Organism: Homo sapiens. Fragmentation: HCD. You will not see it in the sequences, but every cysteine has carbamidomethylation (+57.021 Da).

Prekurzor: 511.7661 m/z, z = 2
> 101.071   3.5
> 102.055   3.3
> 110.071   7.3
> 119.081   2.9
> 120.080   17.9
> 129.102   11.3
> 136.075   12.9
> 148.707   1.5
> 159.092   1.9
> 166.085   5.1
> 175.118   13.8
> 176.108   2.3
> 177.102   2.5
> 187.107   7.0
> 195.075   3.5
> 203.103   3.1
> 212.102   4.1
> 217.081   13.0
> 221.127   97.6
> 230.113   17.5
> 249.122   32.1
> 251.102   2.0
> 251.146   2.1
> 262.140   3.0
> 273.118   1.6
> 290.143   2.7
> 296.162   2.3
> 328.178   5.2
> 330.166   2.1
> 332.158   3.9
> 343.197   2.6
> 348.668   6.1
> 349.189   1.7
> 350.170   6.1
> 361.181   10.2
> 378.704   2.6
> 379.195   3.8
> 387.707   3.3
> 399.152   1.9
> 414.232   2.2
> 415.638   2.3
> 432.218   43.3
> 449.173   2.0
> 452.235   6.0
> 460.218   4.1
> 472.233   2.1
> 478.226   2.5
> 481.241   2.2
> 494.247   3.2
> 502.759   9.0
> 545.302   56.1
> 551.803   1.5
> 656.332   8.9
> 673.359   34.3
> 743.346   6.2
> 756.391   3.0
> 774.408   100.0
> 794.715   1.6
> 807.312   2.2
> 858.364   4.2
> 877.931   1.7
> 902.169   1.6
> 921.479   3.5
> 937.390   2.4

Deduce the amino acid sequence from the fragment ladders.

The precursor at m/z 511.7661 with charge 2+ has a neutral mass of 1021.518 Da.

For the y series, read from the C-terminus and start from water plus a proton (19.018):
y1 175.118: +156.100 = R
y2 290.143: +115.025 = D
y3 361.181: +71.038 = A
y4 432.218: +71.037 = A
y5 545.302: +113.084 = L/I
y6 673.359: +128.057 = Q
y7 774.408: +101.049 = T
y8 921.479: +147.071 = F
Last y ion to whole peptide (MH+): 101.05 = T

With a proton (1.007) as the starting point, the b ladder from the N-terminus reads:
b2 249.122: +248.115 = a gap consistent with F + T
b3 350.170: +101.048 = T
b4 478.226: +128.056 = Q

It matches TFTQIAADR, which is 1021.519 Da by calculation. The mass differences alone cannot distinguish L from I.

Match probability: 99%
Identified fragments:
- 774.408: y7+
- 221.127: a2+
- 545.302: y5+
- 432.218: y4+
- 673.359: y6+
- 249.122: b2+
- 120.080: imm. F
- 230.113: TQ internal
- 175.118: y1+
- 361.181: y3+
- 502.759: p-H2O++
- 656.332: y6-NH3+
- 350.170: b3+
- 452.235: y8-H2O++
- 328.178: y6-H2O++
- 460.218: b4-H2O+
- 212.102: TQ-H2O internal
- 332.158: b3-H2O+
- 379.195: y7-NH3++
- 101.071: imm. Q
- 921.479: y8+
- 387.707: y7++
- 756.391: y7-H2O+
- 290.143: y2+
- 378.704: y7-H2O++
- 343.197: TQI internal
- 478.226: b4+
- 414.232: TQIA internal
- 273.118: y2-NH3+